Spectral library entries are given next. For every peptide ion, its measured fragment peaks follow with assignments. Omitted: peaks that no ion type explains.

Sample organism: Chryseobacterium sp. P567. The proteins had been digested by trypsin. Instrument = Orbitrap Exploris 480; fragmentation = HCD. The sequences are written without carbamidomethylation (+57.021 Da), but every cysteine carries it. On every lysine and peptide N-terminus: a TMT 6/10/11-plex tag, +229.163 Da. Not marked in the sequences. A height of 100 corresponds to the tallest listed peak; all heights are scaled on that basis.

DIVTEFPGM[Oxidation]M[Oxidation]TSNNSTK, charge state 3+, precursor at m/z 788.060
120.08, 58 "imm(F)"
155.08, 13 "internal-PG"
230.17, 52 "cleaved tag"
302.12, 27 "internal-PGM[Oxidation]"
345.20, 23 "b1"
376.28, 52 "y1"
430.29, 10 "a2"
449.15, 9 "internal-PGM[Oxidation]M[Oxidation]"
458.28, 25 "b2"
477.32, 31 "y2"
557.35, 37 "b3"
564.35, 39 "y3"
640.39, 14 "b4-18"
658.40, 22 "b4"
678.40, 26 "y4"
682.84, 23 "y11-64^2"
714.84, 20 "y11^2"
769.43, 17 "b5-18"
792.44, 25 "y5"
862.44, 11 "y6-17"
879.47, 41 "y6"
906.51, 28 "a6"
934.51, 100 "b6"
980.52, 24 "y7"
1063.56, 9 "y8-64"
1088.58, 13 "b8"
Confidence: near certain

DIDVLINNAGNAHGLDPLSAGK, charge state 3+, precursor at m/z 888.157
110.07, 48 "imm(H)"
195.09, 7 "internal-HG"
230.17, 33 "cleaved tag"
345.20, 13 "b1"
376.28, 18 "y1"
423.20, 15 "internal-HGLD"
433.30, 18 "y2"
504.33, 14 "y3"
573.31, 31 "b3"
591.37, 19 "y4"
612.35, 11 "y10^2"
672.38, 29 "b4"
785.46, 42 "b5"
788.92, 7 "b13^2"
789.42, 10 "b13^2 M+1"
801.50, 100 "y6"
817.43, 11 "b14^2"
817.93, 19 "b14^2 M+1"
898.54, 24 "b6"
916.53, 17 "y7"
931.48, 9 "b16^2"
1012.59, 8 "b7"
1029.61, 8 "y8"
1086.64, 26 "y9"
1126.63, 7 "b8"
1223.69, 7 "y10"
1224.70, 9 "y10 M+1"
1439.77, 8 "b12"
1440.77, 13 "b12 M+1"
Confidence: near certain

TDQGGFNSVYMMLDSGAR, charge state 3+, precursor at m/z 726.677
120.08, 87 "imm(F)"
136.08, 68 "imm(Y)"
158.09, 7 "y1-17"
175.12, 23 "y1"
184.07, 17 "internal-NS-18"
202.08, 15 "internal-NS"
262.12, 11 "internal-FN"
267.12, 21 "internal-YM-28"
295.11, 16 "internal-YM"
303.18, 9 "y3"
373.18, 7 "y4-17"
390.21, 89 "y4"
446.24, 28 "b2"
505.24, 36 "y5"
574.30, 22 "b3"
618.32, 38 "y6"
631.32, 23 "b4"
660.35, 7 "a5"
671.32, 9 "b5-17"
688.35, 100 "b5"
749.36, 63 "y7"
807.42, 24 "a6"
835.41, 56 "b6"
880.40, 60 "y8"
949.46, 25 "b7"
1008.50, 9 "a8"
1018.48, 49 "b8-18"
1036.49, 34 "b8"
1043.46, 97 "y9"
1118.54, 8 "b9-17"
1135.56, 19 "b9"
1142.53, 10 "y10"
Confidence: near certain